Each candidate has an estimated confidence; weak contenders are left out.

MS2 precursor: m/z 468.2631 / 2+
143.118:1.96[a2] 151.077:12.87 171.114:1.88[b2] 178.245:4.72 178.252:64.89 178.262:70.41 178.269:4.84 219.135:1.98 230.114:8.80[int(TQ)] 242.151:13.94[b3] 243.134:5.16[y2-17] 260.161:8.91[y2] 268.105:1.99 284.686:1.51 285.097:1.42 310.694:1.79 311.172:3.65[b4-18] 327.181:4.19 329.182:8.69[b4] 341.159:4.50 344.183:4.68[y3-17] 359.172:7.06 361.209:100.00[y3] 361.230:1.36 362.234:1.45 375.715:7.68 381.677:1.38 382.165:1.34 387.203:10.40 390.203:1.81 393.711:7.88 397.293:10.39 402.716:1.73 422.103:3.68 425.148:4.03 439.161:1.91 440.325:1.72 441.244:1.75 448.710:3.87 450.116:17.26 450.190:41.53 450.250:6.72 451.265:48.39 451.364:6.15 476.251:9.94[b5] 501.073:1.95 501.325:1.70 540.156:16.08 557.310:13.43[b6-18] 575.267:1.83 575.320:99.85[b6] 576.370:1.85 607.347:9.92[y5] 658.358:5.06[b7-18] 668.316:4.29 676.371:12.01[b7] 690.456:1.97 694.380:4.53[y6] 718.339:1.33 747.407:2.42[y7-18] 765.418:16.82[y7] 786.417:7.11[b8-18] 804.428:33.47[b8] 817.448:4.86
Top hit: AVASFVTQL (prob. 0.99)
PTMs: none
Molecular formula: C43H70N10O13
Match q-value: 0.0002
From protein: Nicastrin (NCSTN, Q92542)
Location: 298-306
Protein's organism: Homo sapiens
Precursor neutral mass: 934.512 Da
Residues the ladder does not order: A1-V2

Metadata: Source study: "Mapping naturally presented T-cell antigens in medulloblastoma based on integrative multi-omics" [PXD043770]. Sample: Homo sapiens. Sample details: material: brain tumor tissue; clinical group: medulloblastoma; extract: HLA class I immunoprecipitation (W6/32). Undigested sample; no protease applied. Data were collected with CID fragmentation on Orbitrap Fusion Lumos.